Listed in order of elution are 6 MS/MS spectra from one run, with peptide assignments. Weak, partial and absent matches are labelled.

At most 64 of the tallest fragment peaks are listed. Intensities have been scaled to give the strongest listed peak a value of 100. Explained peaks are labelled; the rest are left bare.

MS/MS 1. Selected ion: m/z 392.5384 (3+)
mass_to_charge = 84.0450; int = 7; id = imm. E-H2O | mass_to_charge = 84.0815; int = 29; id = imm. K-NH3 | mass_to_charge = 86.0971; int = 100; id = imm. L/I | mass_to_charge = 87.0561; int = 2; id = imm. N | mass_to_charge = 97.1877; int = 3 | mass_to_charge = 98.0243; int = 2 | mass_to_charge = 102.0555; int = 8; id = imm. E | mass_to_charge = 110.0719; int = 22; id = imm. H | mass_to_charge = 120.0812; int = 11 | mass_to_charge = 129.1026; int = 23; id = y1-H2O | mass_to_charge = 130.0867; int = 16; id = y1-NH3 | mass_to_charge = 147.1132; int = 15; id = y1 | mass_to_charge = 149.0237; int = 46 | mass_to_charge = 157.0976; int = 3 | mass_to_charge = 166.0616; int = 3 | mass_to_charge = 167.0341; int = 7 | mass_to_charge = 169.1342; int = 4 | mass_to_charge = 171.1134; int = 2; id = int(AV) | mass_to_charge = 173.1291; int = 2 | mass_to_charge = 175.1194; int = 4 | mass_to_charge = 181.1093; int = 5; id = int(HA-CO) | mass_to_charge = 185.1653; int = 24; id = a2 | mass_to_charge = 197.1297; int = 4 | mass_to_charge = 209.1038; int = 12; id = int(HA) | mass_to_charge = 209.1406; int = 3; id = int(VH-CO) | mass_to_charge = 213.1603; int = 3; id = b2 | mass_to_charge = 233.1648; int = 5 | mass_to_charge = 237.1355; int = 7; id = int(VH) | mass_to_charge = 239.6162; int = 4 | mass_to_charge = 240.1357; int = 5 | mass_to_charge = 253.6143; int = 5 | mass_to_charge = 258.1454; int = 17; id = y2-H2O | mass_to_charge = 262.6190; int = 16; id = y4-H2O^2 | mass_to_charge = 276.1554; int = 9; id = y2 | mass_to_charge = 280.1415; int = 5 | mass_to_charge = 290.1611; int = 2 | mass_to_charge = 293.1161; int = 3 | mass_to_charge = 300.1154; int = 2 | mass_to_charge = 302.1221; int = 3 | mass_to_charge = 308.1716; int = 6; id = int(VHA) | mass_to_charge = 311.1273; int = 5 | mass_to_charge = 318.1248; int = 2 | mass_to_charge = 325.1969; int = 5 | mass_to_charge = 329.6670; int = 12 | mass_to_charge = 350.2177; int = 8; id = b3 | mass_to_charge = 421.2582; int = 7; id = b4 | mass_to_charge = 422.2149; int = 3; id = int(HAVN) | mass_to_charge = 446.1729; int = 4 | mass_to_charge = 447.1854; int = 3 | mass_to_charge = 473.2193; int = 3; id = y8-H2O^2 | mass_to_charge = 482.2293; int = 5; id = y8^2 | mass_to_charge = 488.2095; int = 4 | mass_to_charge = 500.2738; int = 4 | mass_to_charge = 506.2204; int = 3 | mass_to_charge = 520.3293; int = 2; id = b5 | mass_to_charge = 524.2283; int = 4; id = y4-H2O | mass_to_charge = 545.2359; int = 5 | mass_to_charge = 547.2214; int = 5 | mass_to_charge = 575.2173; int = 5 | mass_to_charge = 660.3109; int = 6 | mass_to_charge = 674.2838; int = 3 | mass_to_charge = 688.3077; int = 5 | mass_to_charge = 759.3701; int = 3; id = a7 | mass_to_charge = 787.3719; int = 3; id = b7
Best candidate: LVHAVNEIEK with an aluminium ion in place of three protons (+23.958 Da) (unlocalised)
Match probability: 0.90

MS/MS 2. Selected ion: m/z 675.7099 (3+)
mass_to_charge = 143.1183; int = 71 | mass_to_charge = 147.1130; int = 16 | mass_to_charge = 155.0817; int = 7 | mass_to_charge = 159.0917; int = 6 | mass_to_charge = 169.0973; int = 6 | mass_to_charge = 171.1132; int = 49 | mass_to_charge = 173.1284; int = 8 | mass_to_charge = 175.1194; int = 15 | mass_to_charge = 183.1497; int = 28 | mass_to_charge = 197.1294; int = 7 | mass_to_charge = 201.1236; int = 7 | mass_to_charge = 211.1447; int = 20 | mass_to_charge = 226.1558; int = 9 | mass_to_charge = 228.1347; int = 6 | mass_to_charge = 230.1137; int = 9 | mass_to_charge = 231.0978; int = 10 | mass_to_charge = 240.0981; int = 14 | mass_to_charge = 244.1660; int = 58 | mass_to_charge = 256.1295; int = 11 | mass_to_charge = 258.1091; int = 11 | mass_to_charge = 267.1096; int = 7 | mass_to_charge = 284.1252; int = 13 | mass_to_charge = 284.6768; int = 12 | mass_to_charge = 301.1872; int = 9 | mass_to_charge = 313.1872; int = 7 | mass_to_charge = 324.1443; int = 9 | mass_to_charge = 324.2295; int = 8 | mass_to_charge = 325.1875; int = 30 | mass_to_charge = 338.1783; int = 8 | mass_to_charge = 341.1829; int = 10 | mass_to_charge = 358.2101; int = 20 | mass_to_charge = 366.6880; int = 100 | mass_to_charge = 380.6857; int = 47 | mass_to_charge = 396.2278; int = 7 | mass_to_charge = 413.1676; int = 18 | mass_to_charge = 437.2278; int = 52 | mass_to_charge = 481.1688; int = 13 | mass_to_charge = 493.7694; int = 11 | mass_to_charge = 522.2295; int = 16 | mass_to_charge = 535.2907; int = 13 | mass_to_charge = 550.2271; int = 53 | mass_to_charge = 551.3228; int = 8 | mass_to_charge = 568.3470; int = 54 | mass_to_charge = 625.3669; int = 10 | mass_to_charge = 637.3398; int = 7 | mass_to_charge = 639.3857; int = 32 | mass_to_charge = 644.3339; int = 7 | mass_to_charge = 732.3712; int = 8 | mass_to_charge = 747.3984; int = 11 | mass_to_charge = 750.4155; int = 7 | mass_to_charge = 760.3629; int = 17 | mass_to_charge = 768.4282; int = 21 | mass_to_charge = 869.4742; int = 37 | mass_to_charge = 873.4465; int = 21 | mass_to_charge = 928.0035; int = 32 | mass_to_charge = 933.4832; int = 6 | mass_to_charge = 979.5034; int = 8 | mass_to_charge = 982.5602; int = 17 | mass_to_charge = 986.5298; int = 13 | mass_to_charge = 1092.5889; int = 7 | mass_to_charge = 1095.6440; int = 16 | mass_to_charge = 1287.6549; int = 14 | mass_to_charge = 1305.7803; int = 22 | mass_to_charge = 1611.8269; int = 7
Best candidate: no reliable match

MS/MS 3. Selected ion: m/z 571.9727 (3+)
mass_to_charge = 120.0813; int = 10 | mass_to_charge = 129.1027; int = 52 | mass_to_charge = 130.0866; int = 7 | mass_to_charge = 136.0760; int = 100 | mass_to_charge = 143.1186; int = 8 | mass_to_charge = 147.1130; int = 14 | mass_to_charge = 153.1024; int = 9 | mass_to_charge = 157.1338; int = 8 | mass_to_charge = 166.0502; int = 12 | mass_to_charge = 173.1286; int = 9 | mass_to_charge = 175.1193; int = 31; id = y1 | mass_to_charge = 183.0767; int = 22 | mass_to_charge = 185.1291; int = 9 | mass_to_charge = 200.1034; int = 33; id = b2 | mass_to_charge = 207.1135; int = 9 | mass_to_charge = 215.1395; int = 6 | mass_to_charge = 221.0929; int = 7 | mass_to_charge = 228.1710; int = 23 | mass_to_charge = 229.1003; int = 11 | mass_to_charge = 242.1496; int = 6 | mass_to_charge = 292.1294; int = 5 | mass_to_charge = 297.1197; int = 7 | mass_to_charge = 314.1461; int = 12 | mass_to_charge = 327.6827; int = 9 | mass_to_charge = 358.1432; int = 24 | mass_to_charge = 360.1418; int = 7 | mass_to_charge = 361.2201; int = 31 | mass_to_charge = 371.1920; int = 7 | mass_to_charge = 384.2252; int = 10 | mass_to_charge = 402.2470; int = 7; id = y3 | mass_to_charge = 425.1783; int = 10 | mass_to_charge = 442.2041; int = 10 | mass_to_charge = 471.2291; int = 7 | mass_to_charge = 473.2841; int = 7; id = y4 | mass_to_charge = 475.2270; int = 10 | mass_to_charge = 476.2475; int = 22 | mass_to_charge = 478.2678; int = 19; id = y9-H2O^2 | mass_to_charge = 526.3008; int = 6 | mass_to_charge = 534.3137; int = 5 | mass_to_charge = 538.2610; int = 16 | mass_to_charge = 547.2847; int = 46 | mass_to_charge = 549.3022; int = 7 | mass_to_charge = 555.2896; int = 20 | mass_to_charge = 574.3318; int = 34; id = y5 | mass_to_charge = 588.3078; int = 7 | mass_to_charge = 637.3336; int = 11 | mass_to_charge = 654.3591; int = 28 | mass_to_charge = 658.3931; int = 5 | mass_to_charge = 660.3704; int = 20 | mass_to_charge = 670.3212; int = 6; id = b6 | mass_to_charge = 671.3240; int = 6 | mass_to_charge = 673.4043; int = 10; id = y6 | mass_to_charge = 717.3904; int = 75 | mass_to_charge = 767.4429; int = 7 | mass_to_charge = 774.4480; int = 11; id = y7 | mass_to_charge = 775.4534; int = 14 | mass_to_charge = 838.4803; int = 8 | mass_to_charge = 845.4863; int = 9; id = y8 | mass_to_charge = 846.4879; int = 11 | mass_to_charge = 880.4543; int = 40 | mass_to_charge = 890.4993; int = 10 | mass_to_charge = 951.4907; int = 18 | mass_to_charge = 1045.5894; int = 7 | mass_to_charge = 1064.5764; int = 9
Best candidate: [Carbamidomethyl]-AAPMEIAQATVTALNR
Match probability: 0.70
Could also be: none of these (0.30)

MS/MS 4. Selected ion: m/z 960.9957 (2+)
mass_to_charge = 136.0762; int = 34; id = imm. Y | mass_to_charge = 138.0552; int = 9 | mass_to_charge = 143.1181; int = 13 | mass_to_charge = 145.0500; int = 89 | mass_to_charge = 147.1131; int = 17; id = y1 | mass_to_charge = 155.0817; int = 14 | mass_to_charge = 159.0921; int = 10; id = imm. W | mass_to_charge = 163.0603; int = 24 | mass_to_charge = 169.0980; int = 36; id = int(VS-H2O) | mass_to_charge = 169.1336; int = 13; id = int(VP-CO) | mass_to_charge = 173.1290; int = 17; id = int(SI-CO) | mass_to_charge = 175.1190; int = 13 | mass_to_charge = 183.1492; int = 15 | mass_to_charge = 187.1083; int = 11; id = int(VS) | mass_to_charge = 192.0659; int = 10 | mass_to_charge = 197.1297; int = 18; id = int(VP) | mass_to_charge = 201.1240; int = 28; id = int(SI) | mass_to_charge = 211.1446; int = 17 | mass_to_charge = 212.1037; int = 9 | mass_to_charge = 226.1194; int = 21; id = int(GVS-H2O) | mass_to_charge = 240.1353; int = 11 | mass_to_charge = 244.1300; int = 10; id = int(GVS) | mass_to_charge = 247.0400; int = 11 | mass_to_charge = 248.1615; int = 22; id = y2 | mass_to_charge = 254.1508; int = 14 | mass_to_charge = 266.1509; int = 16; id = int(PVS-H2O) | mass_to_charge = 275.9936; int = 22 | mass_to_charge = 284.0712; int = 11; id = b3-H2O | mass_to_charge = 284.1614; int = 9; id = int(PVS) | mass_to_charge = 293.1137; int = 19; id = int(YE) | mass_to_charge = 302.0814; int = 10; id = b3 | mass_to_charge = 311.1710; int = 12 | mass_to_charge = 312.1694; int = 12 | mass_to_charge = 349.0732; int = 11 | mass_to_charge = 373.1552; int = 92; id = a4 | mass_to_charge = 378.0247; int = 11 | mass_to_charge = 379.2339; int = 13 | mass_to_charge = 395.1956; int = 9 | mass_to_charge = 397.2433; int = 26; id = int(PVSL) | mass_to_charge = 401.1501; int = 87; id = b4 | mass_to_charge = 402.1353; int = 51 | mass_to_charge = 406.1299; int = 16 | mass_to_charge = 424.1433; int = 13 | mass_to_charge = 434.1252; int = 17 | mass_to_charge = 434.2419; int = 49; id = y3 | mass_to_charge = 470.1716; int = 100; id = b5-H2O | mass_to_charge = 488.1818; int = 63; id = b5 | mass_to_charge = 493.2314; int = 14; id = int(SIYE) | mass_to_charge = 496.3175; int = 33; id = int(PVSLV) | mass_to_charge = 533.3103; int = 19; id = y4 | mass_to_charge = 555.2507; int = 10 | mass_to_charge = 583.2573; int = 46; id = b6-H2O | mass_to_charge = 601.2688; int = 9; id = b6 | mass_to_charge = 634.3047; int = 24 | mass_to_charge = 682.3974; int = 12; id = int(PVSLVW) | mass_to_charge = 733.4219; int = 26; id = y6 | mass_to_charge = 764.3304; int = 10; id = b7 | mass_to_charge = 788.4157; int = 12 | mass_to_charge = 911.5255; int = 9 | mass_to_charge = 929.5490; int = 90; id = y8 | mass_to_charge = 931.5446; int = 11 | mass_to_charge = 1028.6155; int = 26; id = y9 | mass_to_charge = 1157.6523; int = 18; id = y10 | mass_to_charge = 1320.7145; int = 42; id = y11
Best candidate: C[Pyro-carbamidomethyl]TGVSIYEVPVSLVWTK
Match probability: 0.70
Could also be: none of these (0.30)

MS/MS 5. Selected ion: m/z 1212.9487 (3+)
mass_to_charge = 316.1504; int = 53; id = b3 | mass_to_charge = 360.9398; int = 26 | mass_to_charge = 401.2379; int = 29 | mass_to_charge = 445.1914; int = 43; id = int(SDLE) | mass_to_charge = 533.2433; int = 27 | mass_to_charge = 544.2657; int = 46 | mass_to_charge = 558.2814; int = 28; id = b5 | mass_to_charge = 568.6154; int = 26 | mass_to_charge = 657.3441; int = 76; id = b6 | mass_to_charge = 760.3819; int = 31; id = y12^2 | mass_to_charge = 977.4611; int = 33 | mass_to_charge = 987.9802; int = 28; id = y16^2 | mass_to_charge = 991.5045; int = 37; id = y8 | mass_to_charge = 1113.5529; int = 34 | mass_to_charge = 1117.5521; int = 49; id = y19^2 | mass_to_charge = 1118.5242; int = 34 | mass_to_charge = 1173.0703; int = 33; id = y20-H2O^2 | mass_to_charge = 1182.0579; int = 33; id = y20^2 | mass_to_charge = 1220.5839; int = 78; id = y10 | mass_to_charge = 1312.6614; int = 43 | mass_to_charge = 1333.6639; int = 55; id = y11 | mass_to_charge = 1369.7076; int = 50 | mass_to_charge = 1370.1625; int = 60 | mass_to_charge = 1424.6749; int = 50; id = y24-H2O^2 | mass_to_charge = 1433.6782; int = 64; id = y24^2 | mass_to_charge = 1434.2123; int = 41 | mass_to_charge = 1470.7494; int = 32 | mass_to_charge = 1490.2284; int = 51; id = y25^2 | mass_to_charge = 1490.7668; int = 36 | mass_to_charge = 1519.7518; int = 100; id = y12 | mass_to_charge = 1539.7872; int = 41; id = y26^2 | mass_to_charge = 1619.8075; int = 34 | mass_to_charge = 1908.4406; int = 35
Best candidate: LSDLEVLQDFLQ[Deamidated]SATNELVWLNDKEETEVTR via the M+1 peak
Match probability: 0.60
Could also be: LSDLEVLQ[Deamidated]DFLQSATNELVWLNDKEETEVTR via the M+1 peak (0.20); LSDLEVLQDFLQSATN[Deamidated]ELVWLNDKEETEVTR via the M+1 peak (0.05); LSDLEVLQDFLQSATNELVWLNDKEETEVTR via the M+2 peak (0.05)

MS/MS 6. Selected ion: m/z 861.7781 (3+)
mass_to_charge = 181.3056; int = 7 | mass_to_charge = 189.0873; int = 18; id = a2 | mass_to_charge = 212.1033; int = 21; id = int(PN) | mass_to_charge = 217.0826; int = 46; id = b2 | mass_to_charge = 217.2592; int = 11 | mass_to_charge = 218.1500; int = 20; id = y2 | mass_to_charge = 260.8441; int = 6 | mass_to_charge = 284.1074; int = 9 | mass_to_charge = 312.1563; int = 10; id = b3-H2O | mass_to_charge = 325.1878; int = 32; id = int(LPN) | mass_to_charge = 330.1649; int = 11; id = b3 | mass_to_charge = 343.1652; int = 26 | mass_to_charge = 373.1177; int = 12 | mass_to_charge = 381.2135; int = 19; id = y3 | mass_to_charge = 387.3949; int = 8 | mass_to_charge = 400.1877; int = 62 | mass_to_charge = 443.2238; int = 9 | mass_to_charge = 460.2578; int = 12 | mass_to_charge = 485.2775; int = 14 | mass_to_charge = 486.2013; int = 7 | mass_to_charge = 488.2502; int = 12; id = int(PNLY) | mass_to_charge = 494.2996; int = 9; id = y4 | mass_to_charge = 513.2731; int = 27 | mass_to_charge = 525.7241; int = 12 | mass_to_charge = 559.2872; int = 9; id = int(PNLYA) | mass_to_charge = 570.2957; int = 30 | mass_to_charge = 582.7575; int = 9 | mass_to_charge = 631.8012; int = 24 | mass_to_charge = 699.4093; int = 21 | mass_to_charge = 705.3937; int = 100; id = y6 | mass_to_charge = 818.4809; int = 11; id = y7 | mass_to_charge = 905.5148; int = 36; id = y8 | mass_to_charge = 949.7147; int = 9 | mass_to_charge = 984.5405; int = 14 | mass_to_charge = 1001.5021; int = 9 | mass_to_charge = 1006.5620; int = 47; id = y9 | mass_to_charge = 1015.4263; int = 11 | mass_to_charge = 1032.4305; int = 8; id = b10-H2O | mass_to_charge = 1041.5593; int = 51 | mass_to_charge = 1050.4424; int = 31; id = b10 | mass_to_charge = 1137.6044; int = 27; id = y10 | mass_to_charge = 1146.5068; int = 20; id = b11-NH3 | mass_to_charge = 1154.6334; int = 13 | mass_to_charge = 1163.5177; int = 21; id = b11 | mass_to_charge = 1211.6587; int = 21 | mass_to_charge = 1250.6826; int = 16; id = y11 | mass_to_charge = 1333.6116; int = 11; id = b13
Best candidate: SELSGNFED[Methyl]GIVALMTSLPNLYAK
Match probability: 0.50
Could also be: SELSGNFE[Methyl]DGIVALMTSLPNLYAK (0.35); none of these (0.15)

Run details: The enzyme used for digestion was trypsin. Instrument: Q Exactive HF.